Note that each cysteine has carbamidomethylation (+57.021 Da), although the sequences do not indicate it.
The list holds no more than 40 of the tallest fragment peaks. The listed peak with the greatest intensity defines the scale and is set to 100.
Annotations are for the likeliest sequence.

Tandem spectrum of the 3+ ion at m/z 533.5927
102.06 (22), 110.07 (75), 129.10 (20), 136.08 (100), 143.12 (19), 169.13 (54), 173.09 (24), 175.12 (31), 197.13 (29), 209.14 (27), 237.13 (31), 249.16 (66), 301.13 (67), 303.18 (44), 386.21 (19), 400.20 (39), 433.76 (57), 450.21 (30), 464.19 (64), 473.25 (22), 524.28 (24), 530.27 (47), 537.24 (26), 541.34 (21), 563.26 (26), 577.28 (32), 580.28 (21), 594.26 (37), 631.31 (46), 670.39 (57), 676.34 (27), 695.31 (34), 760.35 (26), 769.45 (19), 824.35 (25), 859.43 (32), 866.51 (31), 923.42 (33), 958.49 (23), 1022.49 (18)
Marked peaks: 175.12 = y1+ +R, 303.18 = y3+ +GA, 450.21 = y4+ +M[Oxidation], 537.24 = y5+ +S, 594.26 = y6+ +G, 695.31 = y7+ +T, 824.35 = y8+ +E, 923.42 = y9+ +V, 1022.49 = y10+ +V, 580.28 = y11++ +H, 577.28 = b4+, 676.34 = b5+ +V, 386.21 = y4-CH4SO+, 473.25 = y5-CH4SO+, 530.27 = y6-CH4SO+, 631.31 = y7-CH4SO+, 760.35 = y8-CH4SO+, 859.43 = y9-CH4SO+, 958.49 = y10-CH4SO+, 249.16 = a2+, 209.14 = int. HV-CO, 237.13 = int. HV, 301.13 = int. YH, 400.20 = int. YHV, 464.19 = int. YYH, 563.26 = int. YYHV, 102.06 = imm. E, 110.07 = imm. H, 136.08 = imm. Y
Interpretation: IYYHVVETGSM[Oxidation]GAR, probability 99%
Modified residues: oxidation on M11
Elemental formula: C70H107N19O22S
Error: +0.2 ppm
Intensity explained: 75%
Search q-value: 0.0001
From protein: Transmembrane 9 superfamily member 2 (TM9SF2, Q99805)
Neutral mass: 1597.756 Da
Order not fixed by the main ion series: I1-Y3, G12-A13
Apparently also in the isolation window: AEPVEVVAPR (2+, m/z 533.80): 541.34 = y5+, 670.39 = y6+, 769.45 = y7+, 866.51 = y8+

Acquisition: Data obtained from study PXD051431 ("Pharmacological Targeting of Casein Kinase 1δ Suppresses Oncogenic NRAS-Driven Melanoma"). Sample organism: Homo sapiens. Conditions of this sample: material: cells; treatment: bait: FLAG-S-USP46; extract: tandem affinity purification (anti-FLAG then S-protein). Proteins were subjected to digestion with trypsin. Recorded with HCD fragmentation (instrument: Q Exactive).